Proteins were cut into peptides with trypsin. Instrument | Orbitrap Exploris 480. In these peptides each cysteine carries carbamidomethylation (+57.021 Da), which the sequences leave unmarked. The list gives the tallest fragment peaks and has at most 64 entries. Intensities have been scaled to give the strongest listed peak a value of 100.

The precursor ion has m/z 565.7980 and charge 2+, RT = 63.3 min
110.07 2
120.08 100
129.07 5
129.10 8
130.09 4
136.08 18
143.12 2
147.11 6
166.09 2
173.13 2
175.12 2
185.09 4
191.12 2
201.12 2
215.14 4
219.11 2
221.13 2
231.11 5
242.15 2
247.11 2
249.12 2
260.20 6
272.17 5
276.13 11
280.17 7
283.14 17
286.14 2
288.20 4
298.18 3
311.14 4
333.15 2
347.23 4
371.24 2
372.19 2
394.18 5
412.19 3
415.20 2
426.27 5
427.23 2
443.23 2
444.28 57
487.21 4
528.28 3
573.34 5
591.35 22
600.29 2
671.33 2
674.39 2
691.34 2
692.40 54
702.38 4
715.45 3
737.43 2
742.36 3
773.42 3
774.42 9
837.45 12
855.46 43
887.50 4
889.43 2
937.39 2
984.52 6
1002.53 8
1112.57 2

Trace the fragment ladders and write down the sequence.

The precursor's neutral mass is 1129.581 Da, given m/z 565.7980 and charge 2+.

In the y series, reading runs from the C-terminus and begins at water plus a proton (19.018):
y1 147.11: +128.09 = K
y2 260.20: +113.09 = L/I
y3 347.23: +87.03 = S
y4 444.28: +97.05 = P
y5 591.35: +147.07 = F
y6 692.40: +101.05 = T
y7 855.46: +163.06 = Y
y8 1002.53: +147.07 = F
Interval from the last y ion to the full peptide (MH+): 128.06 = a gap that fits Q, or A + G (order open)

Stepping through the b ions from the N-terminus, beginning from a proton (1.007):
b? 129.07: +128.06 = a gap that fits Q, or A + G (order open)
b? 276.13: +147.06 = F

From these steps alone: <128.06>FYTFPSLK. I and L are not distinguished.

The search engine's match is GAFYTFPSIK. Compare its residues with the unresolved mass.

128.06 Da is GA, whose residues add up to 128.059.
Its calculated mass is 1129.581 Da, and the precursor gives 1129.581.

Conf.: firm, 99%
Fragment matches: y1 (147.11) | y2 (260.20) | y3 (347.23) | y4 (444.28) | y5 (591.35) | y6 (692.40) | y7 (855.46) | y8 (1002.53) | b2 (129.07) | b3 (276.13) | y1-H2O (129.10) | y1-NH3 (130.09) | y4-H2O (426.27) | y5-H2O (573.34) | y6-H2O (674.39) | y7-H2O (837.45) | y8-H2O (984.52) | y9-H2O^2 (528.28) | int(SI-CO) (173.13) | int(PS) (185.09) | int(AF-CO) (191.12) | int(SI) (201.12) | int(AF) (219.11) | int(TF-CO) (221.13) | int(TF-H2O) (231.11) | int(TF) (249.12) | int(PSI-H2O) (280.17) | int(FY-CO) (283.14) | int(PSI) (298.18) | int(FY) (311.14) | int(FYT-H2O) (394.18) | int(FYT) (412.19) | Imm-F (120.08) | Imm-Y (136.08)